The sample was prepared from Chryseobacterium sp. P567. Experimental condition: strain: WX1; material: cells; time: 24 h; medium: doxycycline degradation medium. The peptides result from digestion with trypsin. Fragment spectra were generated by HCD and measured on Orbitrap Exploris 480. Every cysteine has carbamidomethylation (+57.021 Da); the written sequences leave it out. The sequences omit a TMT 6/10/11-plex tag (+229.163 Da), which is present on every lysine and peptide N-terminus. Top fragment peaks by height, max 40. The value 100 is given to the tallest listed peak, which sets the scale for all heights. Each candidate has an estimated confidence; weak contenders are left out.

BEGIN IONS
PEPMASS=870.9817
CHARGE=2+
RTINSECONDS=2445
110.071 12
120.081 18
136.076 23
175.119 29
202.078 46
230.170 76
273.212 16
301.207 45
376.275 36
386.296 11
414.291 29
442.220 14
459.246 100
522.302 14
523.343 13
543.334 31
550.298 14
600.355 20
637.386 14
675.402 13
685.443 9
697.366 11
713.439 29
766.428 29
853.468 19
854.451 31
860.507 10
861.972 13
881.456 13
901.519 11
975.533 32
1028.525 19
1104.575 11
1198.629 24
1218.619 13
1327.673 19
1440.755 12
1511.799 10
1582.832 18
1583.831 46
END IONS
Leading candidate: AIEGLFDENFK, probability 0.99
Elemental formula: C75[13C]8H127N15[15N]2O23 | Theoretical neutral mass: 1739.9500 Da | Precursor error: -0.7 ppm | Share of listed intensity explained: 57% | Cleavages seen: 10 of 10 | Measured neutral mass: 1739.949 Da | Order not shown by the fragments: none
Identified fragments: Imm-F = 120.08, tag ion = 230.17, a1 = 273.21, b1 = 301.21, y1 = 376.28, a2 = 386.30, b2 = 414.29, y2 = 523.34, b3 = 543.33, b4 = 600.36, y3 = 637.39, a5 = 685.44, b5 = 713.44, y4 = 766.43, b6 = 860.51, p-H2O 2+ = 861.97, y5 = 881.46, b7 = 975.53, y6 = 1028.53, b8 = 1104.58, y8 = 1198.63, b9 = 1218.62, y9 = 1327.67, y10 = 1440.76